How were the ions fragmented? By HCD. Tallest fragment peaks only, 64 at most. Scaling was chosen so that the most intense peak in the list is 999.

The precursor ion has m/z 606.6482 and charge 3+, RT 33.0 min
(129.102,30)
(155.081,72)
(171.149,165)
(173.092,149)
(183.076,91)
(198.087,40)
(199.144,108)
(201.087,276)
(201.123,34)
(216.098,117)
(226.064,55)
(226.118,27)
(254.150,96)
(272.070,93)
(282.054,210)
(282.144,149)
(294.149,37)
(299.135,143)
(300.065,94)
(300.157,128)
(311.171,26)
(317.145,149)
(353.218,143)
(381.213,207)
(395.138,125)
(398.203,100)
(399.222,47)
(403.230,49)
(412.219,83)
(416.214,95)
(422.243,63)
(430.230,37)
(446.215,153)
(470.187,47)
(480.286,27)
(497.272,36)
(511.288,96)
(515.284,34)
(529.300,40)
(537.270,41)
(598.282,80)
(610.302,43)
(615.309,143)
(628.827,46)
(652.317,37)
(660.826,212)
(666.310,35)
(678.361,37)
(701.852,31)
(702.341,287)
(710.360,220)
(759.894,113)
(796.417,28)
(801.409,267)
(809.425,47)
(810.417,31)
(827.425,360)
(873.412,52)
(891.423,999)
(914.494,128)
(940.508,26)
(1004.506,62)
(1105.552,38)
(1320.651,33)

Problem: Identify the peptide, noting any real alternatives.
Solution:
1) EAVVVTNTIPQEDKM(+15.99)K (confidence 0.99)

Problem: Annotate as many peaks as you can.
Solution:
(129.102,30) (y1-H2O)
(155.081,72) (unassigned)
(171.149,165) (int VV-CO)
(173.092,149) (a2)
(183.076,91) (b2-H2O)
(198.087,40) (int TN-H2O)
(199.144,108) (int VV)
(201.087,276) (b2)
(201.123,34) (int VT)
(216.098,117) (int TN)
(226.064,55) (unassigned)
(226.118,27) (int PQ)
(254.150,96) (unassigned)
(272.070,93) (unassigned)
(282.054,210) (unassigned)
(282.144,149) (b3-H2O)
(294.149,37) (y2)
(299.135,143) (int TNT-H2O)
(300.065,94) (unassigned)
(300.157,128) (b3)
(311.171,26) (unassigned)
(317.145,149) (int TNT)
(353.218,143) (unassigned)
(381.213,207) (b4-H2O)
(395.138,125) (unassigned)
(398.203,100) (unassigned)
(399.222,47) (b4)
(403.230,49) (unassigned)
(412.219,83) (unassigned)
(416.214,95) (int VTNT)
(422.243,63) (y3)
(430.230,37) (int TNTI)
(446.215,153) (y7^2+)
(470.187,47) (int PQED)
(480.286,27) (b5-H2O)
(497.272,36) (unassigned)
(511.288,96) (unassigned)
(515.284,34) (unassigned)
(529.300,40) (unassigned)
(537.270,41) (y4)
(598.282,80) (int PQEDK)
(610.302,43) (y10^2+)
(615.309,143) (unassigned)
(628.827,46) (y11-CH4SO^2+)
(652.317,37) (y11-NH3^2+)
(660.826,212) (y11^2+)
(666.310,35) (y5)
(678.361,37) (y12-CH4SO^2+)
(701.852,31) (y12-NH3^2+)
(702.341,287) (unassigned)
(710.360,220) (y12^2+)
(759.894,113) (y13^2+)
(796.417,28) (b8-H2O)
(801.409,267) (unassigned)
(809.425,47) (y14^2+)
(810.417,31) (unassigned)
(827.425,360) (y7-CH4SO)
(873.412,52) (y7-H2O)
(891.423,999) (y7)
(914.494,128) (unassigned)
(940.508,26) (y8-CH4SO)
(1004.506,62) (y8)
(1105.552,38) (y9)
(1320.651,33) (y11)

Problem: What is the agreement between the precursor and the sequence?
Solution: Against the calculated m/z of 606.6486, the error is -0.7 ppm.

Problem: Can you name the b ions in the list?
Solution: b2, b3 and b4.

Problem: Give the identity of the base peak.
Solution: The peak at m/z 891.423 belongs to y7, i.e. the last 7 residues (PQEDKMK), charge 1+.

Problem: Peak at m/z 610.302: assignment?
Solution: Ion y10^2+ is the peak at m/z 610.302: the last 10 residues (NTIPQEDKMK), charge 2+.